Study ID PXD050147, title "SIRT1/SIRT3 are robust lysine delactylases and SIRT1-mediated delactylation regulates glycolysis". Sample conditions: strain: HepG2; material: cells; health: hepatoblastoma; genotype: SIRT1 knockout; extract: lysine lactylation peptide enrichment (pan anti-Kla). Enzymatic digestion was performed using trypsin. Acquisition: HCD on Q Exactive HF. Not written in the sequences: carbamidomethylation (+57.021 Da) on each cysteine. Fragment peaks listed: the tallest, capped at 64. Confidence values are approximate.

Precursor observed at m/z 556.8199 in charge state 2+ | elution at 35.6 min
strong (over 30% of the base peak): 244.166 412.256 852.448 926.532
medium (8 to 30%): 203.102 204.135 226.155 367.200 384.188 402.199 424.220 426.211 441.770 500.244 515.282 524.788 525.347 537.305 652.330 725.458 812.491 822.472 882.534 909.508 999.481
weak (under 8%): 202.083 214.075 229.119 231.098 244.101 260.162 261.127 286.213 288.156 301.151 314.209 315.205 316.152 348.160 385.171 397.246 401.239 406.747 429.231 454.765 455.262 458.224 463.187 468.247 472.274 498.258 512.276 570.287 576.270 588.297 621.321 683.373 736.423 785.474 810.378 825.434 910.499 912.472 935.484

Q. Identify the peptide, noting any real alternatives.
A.
1. SVNSK[Lactyl]IPAPK	90%

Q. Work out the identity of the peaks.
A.
m/z 412.256: y4
m/z 244.166: y2
m/z 926.532: y8
m/z 852.448: b8-NH3
m/z 402.199: internal-NSK[Lactyl]
m/z 812.491: y7
m/z 725.458: y6
m/z 226.155: y2-H2O
m/z 909.508: y8-NH3
m/z 515.282: internal-NSK[Lactyl]I
m/z 384.188: internal-NSK[Lactyl]-H2O
m/z 288.156: internal-SK[Lactyl]
m/z 401.239: internal-SK[Lactyl]I
m/z 315.205: y3
m/z 301.151: b3
m/z 202.083: internal-NS
m/z 406.747: y7^2
m/z 454.765: y8-H2O^2
m/z 286.213: internal-K[Lactyl]I-CO
m/z 570.287: b5-H2O
m/z 260.162: internal-SK[Lactyl]-CO
m/z 314.209: internal-K[Lactyl]I
m/z 588.297: b5
m/z 683.373: b6-H2O

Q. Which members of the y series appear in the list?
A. y2, y3, y4, y6, y7 and y8.

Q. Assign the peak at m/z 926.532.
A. mz=926.532; ion=y8; description=the last 8 residues (NSKIPAPK), charge 1+

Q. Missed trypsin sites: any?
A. There are none.